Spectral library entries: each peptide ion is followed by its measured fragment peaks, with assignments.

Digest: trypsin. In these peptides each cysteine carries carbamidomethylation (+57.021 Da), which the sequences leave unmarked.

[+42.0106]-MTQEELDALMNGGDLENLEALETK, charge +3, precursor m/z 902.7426
1388.699: 44% <y13+>
1388.660: 31%
1370.674: 27% <y13-H2O+>
1331.656: 32% <y12+>
1274.647: 23% <y11+>
1160.613: 19%
1159.630: 26% <y10+>
1159.576: 21%
1046.535: 83% <y9+>
1046.504: 29%
1028.509: 31% <y9-H2O+>
960.406: 21% <b8+>
960.379: 33%
942.384: 32% <b8-H2O+>
917.513: 34%
917.481: 100% <y8+>
900.394: 29%
899.454: 23% <y8-H2O+>
882.395: 26%
871.328: 33% <b7-H2O+>
803.451: 34% <y7+>
787.352: 21%
774.323: 42% <b6+>
756.323: 25% <b6-H2O+>
716.296: 27%
690.363: 54% <y6+>
690.335: 55%
661.254: 42% <b5+>
661.227: 35%
643.217: 27% <b5-H2O+>
601.275: 21%
598.219: 21%
561.313: 87% <y5+>
540.219: 29%
532.195: 82% <b4+>
514.182: 45% <b4-H2O+>
490.294: 35% <y4+>
490.271: 37%
488.184: 43%
470.173: 23%
458.122: 23%
429.185: 29%
403.161: 24% <b3+>
385.157: 21% <b3-H2O+>
385.142: 48%
377.206: 19% <y3+>
377.195: 23%
359.186: 39% <y3-H2O+>
359.173: 53% <internal LMN>
359.141: 52%
357.162: 24%
344.101: 26%
314.159: 31%
300.148: 31%
275.101: 26% <b2+>
274.109: 24%
259.086: 23%
258.097: 35%
257.086: 31% <b2-H2O+>
248.148: 59%
243.122: 29%
240.089: 21%
230.100: 89%
212.089: 24%
Est. probability: 99%

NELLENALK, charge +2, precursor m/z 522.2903
1048.436: 9%
1030.483: 6%
842.477: 6%
800.497: 9% <y7+>
730.422: 12%
716.332: 6%
687.385: 33% <y6+>
616.337: 9%
574.330: 21% <y5+>
556.307: 9% <y5-H2O+>
496.285: 9%
464.204: 12%
445.289: 22% <y4+>
428.232: 13%
375.231: 10%
364.181: 10%
360.158: 12%
357.188: 33% <b3+>
322.192: 12%
315.133: 12% <internal ENA>
298.141: 13%
297.121: 24% <internal ENA-H2O>
263.105: 39%
260.217: 15%
260.198: 100% <y2+>
244.094: 21% <b2+>
243.140: 15%
242.189: 19% <y2-H2O+>
235.115: 25%
226.088: 33% <b2-H2O+>
217.098: 24%
216.105: 27% <a2+>
199.180: 19%
185.056: 15%
147.120: 33% <y1+>
130.091: 33% <y1-NH3+>
129.107: 45%
120.087: 39%
110.076: 30%
87.062: 15%
86.103: 73%
84.087: 39%
Est. probability: 99%